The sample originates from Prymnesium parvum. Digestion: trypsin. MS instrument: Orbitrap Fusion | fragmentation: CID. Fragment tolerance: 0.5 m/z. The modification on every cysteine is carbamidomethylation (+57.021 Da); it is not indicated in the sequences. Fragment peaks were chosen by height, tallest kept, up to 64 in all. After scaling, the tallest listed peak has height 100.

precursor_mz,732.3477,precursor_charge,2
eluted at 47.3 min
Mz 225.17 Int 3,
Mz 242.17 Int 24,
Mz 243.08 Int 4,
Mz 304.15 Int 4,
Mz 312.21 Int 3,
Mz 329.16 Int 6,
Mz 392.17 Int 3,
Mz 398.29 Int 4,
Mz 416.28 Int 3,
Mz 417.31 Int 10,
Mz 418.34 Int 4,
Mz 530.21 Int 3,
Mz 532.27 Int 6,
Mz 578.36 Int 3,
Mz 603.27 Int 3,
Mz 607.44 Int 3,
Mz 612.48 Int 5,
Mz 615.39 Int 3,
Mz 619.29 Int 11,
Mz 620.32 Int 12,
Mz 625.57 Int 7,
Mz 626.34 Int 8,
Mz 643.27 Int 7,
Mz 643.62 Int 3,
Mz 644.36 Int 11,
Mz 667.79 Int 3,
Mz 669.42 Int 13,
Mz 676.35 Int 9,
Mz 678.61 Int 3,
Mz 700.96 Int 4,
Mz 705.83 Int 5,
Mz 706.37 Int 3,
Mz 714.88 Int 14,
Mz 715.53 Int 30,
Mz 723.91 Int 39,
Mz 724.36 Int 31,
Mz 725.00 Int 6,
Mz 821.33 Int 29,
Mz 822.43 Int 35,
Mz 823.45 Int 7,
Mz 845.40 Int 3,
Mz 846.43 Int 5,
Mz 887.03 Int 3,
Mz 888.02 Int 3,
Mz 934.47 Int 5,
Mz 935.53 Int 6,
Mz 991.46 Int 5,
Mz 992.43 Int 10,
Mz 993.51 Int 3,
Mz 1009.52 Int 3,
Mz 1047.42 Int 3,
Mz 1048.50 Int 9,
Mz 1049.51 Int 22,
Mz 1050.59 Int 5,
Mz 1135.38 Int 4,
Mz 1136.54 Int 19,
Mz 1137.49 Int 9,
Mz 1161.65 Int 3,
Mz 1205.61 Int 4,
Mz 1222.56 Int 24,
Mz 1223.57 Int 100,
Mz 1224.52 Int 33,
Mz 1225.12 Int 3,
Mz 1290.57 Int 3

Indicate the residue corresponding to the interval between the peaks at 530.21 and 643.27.
The distance between the peaks is 113.06, which fits the residue mass of leucine or isoleucine (L/I), 113.08.

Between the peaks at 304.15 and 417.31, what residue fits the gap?
The separation is 113.16, consistent with leucine or isoleucine (L/I) at residue mass 113.08.

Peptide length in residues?
It contains 14 residues.

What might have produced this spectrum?
IQSSGGLSDSDIER
Est. probability: 99%

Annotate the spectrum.
- 225.17: b2-17
- 242.17: b2
- 304.15: y2
- 312.21: b3-17
- 329.16: b3
- 398.29: b4-18
- 416.28: b4
- 417.31: y3
- 530.21: b6
- 532.27: y4
- 615.39: a7
- 619.29: y5
- 626.34: b7-17
- 643.27: b7
- 821.33: y7
- 845.40: b9
- 934.47: y8
- 991.46: y9
- 1047.42: b11
- 1048.50: y10
- 1205.61: y12-17
- 1222.56: y12

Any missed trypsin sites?
Count: 0.

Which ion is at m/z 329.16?
m/z 329.16 corresponds to b3, i.e. the first 3 residues (IQS), charge 1+.

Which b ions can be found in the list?
b2, b3, b4, b6, b7, b9 and b11.